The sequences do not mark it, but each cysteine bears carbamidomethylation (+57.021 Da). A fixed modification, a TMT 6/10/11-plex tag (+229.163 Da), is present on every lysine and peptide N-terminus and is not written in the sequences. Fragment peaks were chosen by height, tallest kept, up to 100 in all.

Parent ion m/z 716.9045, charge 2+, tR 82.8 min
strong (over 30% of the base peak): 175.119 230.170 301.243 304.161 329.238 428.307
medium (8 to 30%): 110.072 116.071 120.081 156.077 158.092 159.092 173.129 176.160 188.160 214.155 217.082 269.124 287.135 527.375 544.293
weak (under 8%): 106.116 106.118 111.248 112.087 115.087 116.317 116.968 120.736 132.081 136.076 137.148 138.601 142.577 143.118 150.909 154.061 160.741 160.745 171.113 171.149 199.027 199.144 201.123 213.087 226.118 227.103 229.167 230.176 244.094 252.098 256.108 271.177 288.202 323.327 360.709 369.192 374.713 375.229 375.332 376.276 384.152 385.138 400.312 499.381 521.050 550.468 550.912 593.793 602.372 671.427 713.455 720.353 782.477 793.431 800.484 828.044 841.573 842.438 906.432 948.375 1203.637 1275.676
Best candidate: VVVWSLTDER
Match confidence: very strong
Calculated monoisotopic mass: 1431.7925 Da
Mass error: +1.4 ppm
Explained intensity: 63%
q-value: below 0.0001
From protein: RE25260p (CG2396, Q8SXT6)
Location: 136-145
Organism: Drosophila melanogaster
Measured neutral mass: 1431.794 Da
Residues whose order the peaks leave open: L6-D8
Fragment matches: y1 +R 175.119 | y2 +E 304.161 | y6 720.353 | y7 +W 906.432 | b1 +V 329.238 | b2 +V 428.307 | b3 +V 527.375 | b4 +W 713.455 | b5 +S 800.484 | y1-NH3 158.092 | y2-NH3 287.135 | b5-H2O 782.477 | a1 301.243 | a2 400.312 | a3 499.381 | int(VV-CO) 171.149 | int(SL-CO) 173.129 | int(VV) 199.144 | int(SL) 201.123 | int(TD) 217.082 | immonium R-NH3 112.087 | immonium W 159.092 | whole tag 230.170

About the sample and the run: Organism of origin: Drosophila melanogaster. Proteins were digested with trypsin. The data were collected using HCD fragmentation.